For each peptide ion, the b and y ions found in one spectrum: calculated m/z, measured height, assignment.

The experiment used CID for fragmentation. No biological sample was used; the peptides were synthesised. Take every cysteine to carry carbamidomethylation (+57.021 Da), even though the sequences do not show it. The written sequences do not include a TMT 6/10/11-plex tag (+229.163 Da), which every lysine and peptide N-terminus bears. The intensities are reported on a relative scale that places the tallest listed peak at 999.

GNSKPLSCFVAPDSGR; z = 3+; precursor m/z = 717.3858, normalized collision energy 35
319.1725 390 y3
401.2346 30 b2
423.2659 140 b4++
424.7167 10 y8++
434.1994 20 y4
471.7923 40 b5++
488.2666 20 b3
504.7320 20 y9++
528.3343 130 b6++
531.2521 90 y5
548.2480 10 y10++
571.8503 100 b7++
602.2892 120 y6
604.7900 30 y11++
651.8657 150 b8++
653.3165 60 y12++
701.3577 110 y7
725.3998 280 b9++
774.9341 500 b10++
810.4526 529 b11++
831.9454 40 y13++
845.5245 80 b4
848.4261 70 y8
875.4614 50 y14++
916.4925 999 b13++
932.4828 30 y15++
942.5773 10 b5
960.0085 20 b14++
988.5192 100 b15++
1008.4567 60 y9
1055.6614 20 b6
1095.4888 70 y10
1305.6256 60 y12

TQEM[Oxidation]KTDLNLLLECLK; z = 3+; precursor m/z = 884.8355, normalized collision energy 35
376.2757 285 y1
489.3598 143 y2
649.3904 571 y3
654.8471 571 b7++
711.3892 143 b8++
768.4106 428 b9++
778.4330 571 y4
780.9471 143 y11++
824.9526 999 b10++
891.5171 571 y5
938.0367 571 b12++
1002.5580 143 b13++
1004.6012 428 y6
1344.8123 428 y9

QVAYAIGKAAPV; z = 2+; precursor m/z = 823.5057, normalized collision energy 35
358.2288 50 b1
457.2972 50 b2
528.3343 60 b3
645.4027 160 b8++
680.9213 370 b9++
691.3976 70 b4
714.4711 10 y5
716.4398 999 b10++
762.4348 80 b5
764.9662 20 b11++
771.4926 80 y6
875.5188 60 b6
884.5767 40 y7
932.5403 20 b7
955.6138 50 y8
1118.6771 50 y9
1189.7142 50 y10
1288.7826 40 y11
1289.7982 20 b8
1431.8724 10 b10

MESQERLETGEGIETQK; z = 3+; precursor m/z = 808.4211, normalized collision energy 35
361.2107 139 b1
376.2757 395 y1
490.2533 395 b2
495.7474 302 b6++
504.3343 209 y2
552.2895 70 b7++
577.2853 46 b3
596.3246 46 y9++
605.3820 837 y3
616.8108 534 b8++
667.3346 186 b9++
695.8453 232 b10++
705.3439 256 b4
717.3879 46 y11++
734.4246 511 y4
760.3666 953 b11++
788.8774 395 b12++
795.4385 302 y12++
834.3865 302 b5
845.4194 349 b13++
847.5087 70 y5
859.9597 70 y13++
904.5301 906 y6
909.9407 999 b14++
923.9890 116 y14++
960.4645 163 b15++
967.5051 651 y15++
990.4876 46 b6
1024.4938 116 b16++
1032.0264 325 y16++
1033.5728 465 y7
1090.5941 232 y8
1103.5717 46 b7
1191.6418 325 y9
1232.6143 93 b8
1320.6844 46 y10
1433.7686 93 y11
1519.7260 46 b11
1576.7474 23 b12
1818.8741 23 b14

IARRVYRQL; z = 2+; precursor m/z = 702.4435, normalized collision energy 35
343.2543 40 b1
414.2914 30 b2
416.2616 30 y3
494.8163 30 b6++
495.8014 20 y7++
531.3199 100 y8++
570.3925 90 b3
572.8669 919 b7++
579.3250 40 y4
636.8962 999 b8++
678.3933 100 y5
726.4936 30 b4
825.5620 20 b5
834.4944 130 y6
988.6254 50 b6
990.5956 10 y7
1061.6327 10 y8

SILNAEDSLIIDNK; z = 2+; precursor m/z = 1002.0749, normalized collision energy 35
317.2022 90 b1
376.2757 100 y1
430.2863 230 b2
490.3187 929 y2
516.3185 10 y7++
543.3704 240 b3
605.3456 300 y3
657.4133 270 b4
718.4297 370 y4
728.4504 240 b5
730.8933 10 y11++
787.4354 10 y12++
831.5137 310 y5
857.4930 250 b6
944.5978 100 y6
972.5200 999 b7
1031.6299 819 y7
1059.5520 200 b8
1146.6567 240 y8
1172.6360 340 b9
1275.6993 180 y9
1285.7201 340 b10
1346.7365 170 y10
1398.8042 150 b11
1460.7794 210 y11
1513.8311 599 b12
1573.8635 100 y12
1627.8740 40 b13
1686.9475 50 y13